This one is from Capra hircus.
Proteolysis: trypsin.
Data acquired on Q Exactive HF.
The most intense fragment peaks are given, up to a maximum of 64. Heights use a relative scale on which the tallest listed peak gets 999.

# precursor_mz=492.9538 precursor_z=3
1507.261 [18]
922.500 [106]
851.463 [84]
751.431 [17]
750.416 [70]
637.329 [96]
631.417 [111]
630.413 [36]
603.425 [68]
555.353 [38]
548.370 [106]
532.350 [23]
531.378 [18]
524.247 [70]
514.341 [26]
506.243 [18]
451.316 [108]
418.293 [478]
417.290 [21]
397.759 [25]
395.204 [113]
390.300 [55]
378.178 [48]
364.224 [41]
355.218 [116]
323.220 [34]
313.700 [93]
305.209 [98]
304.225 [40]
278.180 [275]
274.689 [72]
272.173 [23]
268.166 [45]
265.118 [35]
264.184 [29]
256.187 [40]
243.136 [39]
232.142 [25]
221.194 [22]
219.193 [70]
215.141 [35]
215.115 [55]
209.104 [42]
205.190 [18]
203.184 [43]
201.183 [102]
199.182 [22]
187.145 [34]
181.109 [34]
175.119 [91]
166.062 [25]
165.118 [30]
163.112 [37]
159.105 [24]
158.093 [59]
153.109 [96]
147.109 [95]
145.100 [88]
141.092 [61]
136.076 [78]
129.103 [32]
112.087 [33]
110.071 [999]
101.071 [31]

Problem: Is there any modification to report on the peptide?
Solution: Reportable modification: yes; an iTRAQ 8-plex tag on the N-terminus.

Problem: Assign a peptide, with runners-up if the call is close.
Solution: (itraq8)-IHATLLEYGR
Estimated confidence: 99%

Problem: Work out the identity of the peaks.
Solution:
m/z 110.07: imm H
m/z 112.09: imm R-NH3
m/z 136.08: imm Y
m/z 158.09: y1-NH3
m/z 175.12: y1
m/z 181.11: int. HA-CO
m/z 187.15: int. TL-CO
m/z 209.10: int. HA
m/z 215.12: y2-NH3
m/z 215.14: int. TL
m/z 232.14: y2
m/z 243.14: int. LE
m/z 278.18: b2^2
m/z 313.70: b3^2
m/z 355.22: b4-H2O^2
m/z 364.22: b4^2
m/z 378.18: y3-NH3
m/z 390.30: a1
m/z 395.20: y3
m/z 418.29: b1
m/z 524.25: y4
m/z 555.35: b2
m/z 637.33: y5
m/z 750.42: y6
m/z 851.46: y7
m/z 922.50: y8

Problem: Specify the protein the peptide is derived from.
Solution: Coiled-coil domain-containing protein 93 (CCDC93, A0A8C2R8M8), residues 258 to 267.

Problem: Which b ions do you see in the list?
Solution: b1, b2, b3 and b4.

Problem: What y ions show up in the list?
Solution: y1, y2, y3, y4, y5, y6, y7 and y8.

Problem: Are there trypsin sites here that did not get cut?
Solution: It has none.